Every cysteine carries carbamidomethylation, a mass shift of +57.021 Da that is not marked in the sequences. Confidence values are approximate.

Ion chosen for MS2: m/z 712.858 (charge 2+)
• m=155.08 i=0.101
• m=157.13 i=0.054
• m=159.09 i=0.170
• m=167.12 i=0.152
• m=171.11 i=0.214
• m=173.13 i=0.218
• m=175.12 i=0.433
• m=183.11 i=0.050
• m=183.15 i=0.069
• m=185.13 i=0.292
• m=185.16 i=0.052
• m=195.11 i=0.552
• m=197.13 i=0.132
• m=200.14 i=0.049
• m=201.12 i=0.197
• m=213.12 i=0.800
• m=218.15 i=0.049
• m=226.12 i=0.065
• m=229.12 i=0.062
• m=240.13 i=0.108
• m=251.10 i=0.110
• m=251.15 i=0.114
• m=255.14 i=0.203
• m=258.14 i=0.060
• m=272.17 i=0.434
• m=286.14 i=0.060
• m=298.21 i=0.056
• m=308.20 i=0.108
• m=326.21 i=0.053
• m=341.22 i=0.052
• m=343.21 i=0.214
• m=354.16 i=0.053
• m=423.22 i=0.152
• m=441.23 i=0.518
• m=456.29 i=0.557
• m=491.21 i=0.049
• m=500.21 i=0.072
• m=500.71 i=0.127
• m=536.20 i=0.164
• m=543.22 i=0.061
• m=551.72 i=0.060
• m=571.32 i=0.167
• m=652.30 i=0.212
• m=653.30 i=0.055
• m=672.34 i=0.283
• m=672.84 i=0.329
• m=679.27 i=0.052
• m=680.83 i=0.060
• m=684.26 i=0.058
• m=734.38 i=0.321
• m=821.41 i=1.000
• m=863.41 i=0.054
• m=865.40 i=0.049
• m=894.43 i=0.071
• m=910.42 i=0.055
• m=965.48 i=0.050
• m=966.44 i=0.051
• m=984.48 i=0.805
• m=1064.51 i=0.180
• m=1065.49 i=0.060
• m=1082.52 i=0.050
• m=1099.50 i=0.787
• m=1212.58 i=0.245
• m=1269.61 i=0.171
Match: (ac)-LGLDYSYDLAPR
Chance of being right: 99%
Modifications: acetylation on the N-terminus; Molecular formula: C65H97N15O21; Share of listed intensity explained: 69%; Bond coverage: 11 of 11; Protein's organism: Homo sapiens; Measured neutral mass: 1423.701 Da
Peak identities: GL internal (171.11) | y1 (175.12) | a2 (185.13) | b2-H2O (195.11) | LD-CO internal (201.12) | b2 (213.12) | LD internal (229.12) | YS internal (251.10) | y2-NH3 (255.14) | y2 (272.17) | GLD internal (286.14) | a3 (298.21) | b3-H2O (308.20) | b3 (326.21) | y3 (343.21) | b4-H2O (423.22) | b4 (441.23) | y4 (456.29) | y5 (571.32) | y6 (734.38) | y7 (821.41) | y8 (984.48) | y9 (1099.50) | y10 (1212.58) | y11 (1269.61)

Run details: Sample organism: Homo sapiens. Recorded for this sample: material: monocyte culture supernatant (secretome); method: SDS-PAGE in-gel digest, nanoLC-MS/MS Q Exactive HCD, label-free. Peptides were generated by digestion with trypsin. For these spectra the fragmentation method was HCD.